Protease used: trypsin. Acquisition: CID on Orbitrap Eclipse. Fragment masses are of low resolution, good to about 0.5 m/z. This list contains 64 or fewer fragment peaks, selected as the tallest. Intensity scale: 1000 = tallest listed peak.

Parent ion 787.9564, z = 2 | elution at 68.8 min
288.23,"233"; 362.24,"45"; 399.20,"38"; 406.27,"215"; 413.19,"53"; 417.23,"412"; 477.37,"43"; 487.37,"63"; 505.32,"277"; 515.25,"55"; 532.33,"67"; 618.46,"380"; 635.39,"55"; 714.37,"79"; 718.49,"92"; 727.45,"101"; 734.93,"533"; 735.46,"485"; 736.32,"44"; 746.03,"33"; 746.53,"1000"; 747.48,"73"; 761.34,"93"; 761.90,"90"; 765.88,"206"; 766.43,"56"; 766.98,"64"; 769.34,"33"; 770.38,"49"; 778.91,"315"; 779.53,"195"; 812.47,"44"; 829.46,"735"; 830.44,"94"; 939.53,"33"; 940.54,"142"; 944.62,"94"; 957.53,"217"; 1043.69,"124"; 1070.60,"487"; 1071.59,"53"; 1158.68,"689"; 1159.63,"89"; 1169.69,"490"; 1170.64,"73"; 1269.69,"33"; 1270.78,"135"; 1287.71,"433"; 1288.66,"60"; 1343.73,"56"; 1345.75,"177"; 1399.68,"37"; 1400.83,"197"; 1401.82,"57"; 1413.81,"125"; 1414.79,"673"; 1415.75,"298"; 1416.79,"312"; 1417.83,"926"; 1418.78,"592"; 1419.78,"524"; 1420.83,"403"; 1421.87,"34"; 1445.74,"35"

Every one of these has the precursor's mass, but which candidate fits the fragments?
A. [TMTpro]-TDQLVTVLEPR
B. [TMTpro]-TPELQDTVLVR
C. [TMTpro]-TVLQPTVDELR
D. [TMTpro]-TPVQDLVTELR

It's C: [TMTpro]-TVLQPTVDELR. Tally of matched b and y ions: 4 for A, 4 for B, 16 for C and 8 for D.

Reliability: 0.99
Annotated peaks: y2 288.23, y3-H2O 399.20, b1 406.27, y3 417.23, a2 477.37, b2-H2O 487.37, b2 505.32, y4-NH3 515.25, y4 532.33, b3 618.46, y6-H2O 714.37, a4 718.49, b4 746.53, b4 13C 747.48, parent-H2O++ 778.91, y7-NH3 812.47, y7 829.46, y7 13C 830.44, y8-H2O 939.53, y8-NH3 940.54, b6 944.62, y8 957.53, b7 1043.69, y9 1070.60, y9 13C 1071.59, b8 1158.68, b8 13C 1159.63, y10 1169.69, y10 13C 1170.64, b9-H2O 1269.69, b9-NH3 1270.78, b9 1287.71, b9 13C 1288.66, b10 1400.83, b10 13C 1401.82